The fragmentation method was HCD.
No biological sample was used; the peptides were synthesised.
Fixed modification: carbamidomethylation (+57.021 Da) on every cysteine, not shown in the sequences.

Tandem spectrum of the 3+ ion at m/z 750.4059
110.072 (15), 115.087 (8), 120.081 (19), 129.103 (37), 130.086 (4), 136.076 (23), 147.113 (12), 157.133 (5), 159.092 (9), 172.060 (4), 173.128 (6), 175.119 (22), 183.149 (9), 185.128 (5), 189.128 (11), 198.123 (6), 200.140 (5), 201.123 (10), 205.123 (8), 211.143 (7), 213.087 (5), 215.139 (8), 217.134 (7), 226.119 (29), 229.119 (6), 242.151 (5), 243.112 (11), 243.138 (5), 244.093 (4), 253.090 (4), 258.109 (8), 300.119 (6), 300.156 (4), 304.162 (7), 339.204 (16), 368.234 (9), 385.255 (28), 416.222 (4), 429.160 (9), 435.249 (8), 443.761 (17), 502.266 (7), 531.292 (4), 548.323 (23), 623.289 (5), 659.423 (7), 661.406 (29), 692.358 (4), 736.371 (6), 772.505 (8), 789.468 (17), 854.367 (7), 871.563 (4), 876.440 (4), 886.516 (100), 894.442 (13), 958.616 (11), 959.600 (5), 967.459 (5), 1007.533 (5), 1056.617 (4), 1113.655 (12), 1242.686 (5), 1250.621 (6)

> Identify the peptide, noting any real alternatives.
MAKYEISALEGGLPQLYPLR (confidence 99%)

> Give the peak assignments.
175.119 is y1, 385.255 is y3, 548.323 is y4, 661.406 is y5, 789.468 is y6, 886.516 is y7, 443.761 is y7++, 1056.617 is y9, 1113.655 is y10, 1242.686 is y11, 623.289 is b5, 736.371 is b6, 894.442 is b8, 1007.533 is b9, 1250.621 is b12, 368.234 is y3-NH3, 531.292 is y4-NH3, 435.249 is y7-NH3++, 876.440 is b8-H2O, 157.133 is internal AL-CO, 173.128 is internal IS-CO, 183.149 is internal LP-CO, 185.128 is internal AL, 198.123 is internal PQ-CO, 200.140 is internal AK, 201.123 is internal IS, 211.143 is internal LP, 226.119 is internal PQ, 242.151 is internal QL, 244.093 is internal EGG, 300.156 is internal LEG, 339.204 is internal LPQ, 502.266 is internal PQLY, 136.076 is imm. Y

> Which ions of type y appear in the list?
y1, y3, y4, y5, y6, y7, y9, y10 and y11.

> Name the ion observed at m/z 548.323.
m/z 548.323 is identified as y4, representing the last 4 residues (YPLR), charge 1+.

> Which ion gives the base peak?
Identity of m/z 886.516: y7 - the last 7 residues (PQLYPLR), charge 1+.